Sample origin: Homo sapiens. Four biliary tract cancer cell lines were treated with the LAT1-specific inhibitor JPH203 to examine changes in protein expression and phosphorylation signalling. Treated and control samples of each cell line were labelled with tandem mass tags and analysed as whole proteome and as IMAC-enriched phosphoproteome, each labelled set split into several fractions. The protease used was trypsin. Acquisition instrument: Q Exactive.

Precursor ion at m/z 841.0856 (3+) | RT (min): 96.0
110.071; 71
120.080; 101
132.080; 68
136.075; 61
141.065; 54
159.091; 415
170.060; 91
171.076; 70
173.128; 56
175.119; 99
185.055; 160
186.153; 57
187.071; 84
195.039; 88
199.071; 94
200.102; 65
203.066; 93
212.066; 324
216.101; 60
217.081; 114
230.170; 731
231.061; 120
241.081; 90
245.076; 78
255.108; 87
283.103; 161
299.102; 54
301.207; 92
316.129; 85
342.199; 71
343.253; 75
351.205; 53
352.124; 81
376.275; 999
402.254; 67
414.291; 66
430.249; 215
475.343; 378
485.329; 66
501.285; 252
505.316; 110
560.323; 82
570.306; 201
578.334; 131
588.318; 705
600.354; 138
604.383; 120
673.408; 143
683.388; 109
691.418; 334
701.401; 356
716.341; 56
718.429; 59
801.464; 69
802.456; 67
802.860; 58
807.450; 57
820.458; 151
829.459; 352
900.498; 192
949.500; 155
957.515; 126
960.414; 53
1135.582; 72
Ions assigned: 376.275 y1, 475.343 y2, 604.383 y3, 691.418 y4, 820.458 y5, 949.500 y6, 1135.582 y7, 301.207 b1, 430.249 b2, 501.285 b3, 588.318 b4, 701.401 b5, 829.459 b6, 900.498 b7, 957.515 b8, 673.408 y4-H2O, 802.860 y13-NH3^2, 570.306 b4-H2O, 683.388 b5-H2O, 402.254 a2, 560.323 a4, 801.464 a6, 187.071 int(GE), 199.071 int(ES-H2O), 200.102 int(QA), 217.081 int(ES), 316.129 int(EW), 159.091 Imm-W, 230.170 cleaved tag
Proposed sequence: [+229.1629]-AEASIQAGAGDGEWEESEVK[+229.1629]
Reliability: 0.99
PTMs: a TMT 6/10/11-plex tag on the N-terminus and a TMT 6/10/11-plex tag on K20 | Error: -1.4 ppm | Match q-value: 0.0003 | Source protein: Neuroblast differentiation-associated protein AHNAK (AHNAK, Q09666) | Protein positions: 5687-5706 | Observed mass: 2520.235 Da | Order not shown by the fragments: A9-E13